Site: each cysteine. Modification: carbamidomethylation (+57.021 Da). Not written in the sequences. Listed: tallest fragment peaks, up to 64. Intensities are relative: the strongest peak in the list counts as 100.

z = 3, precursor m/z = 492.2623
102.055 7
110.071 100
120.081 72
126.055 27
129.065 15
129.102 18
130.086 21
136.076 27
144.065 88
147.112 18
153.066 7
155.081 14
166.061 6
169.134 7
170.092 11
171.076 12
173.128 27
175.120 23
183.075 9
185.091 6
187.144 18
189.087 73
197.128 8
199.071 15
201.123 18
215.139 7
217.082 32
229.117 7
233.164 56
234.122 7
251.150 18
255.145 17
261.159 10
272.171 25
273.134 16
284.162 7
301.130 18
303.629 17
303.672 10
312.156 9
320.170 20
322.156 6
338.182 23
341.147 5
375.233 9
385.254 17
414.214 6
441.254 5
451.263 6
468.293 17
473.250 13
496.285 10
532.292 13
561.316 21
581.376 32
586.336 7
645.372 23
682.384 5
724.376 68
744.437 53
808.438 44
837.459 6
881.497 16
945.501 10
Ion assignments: 110.071 Imm-H, 136.076 Imm-Y, 175.120 y1, 189.087 a2, 199.071 b2-18, 217.082 b2, 255.145 y2-17, 272.171 y2, 312.156 b3-18, 320.170 int. SIH-18, 338.182 int. SIH, 385.254 y3, 414.214 int. IHY, 441.254 y7-64(2+), 451.263 int. LSIH, 468.293 y4-64, 473.250 y7(2+), 532.292 y4, 581.376 y5-64, 645.372 y5, 744.437 y6-64, 808.438 y6, 881.497 y7-64, 945.501 y7
Putative IDs:
* DTLSIHYLM[Oxidation]LPR (99%)
Mods: oxidation on M9
Elemental formula: C66H107N17O19S
Theoretical neutral mass: 1473.7650 Da
Error: +0.1 ppm
Bond coverage: 8 of 11
Taxon: Homo sapiens

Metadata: The study's record names Caenorhabditis elegans and Homo sapiens. The protease used was trypsin. Measured on Q Exactive HF (HCD).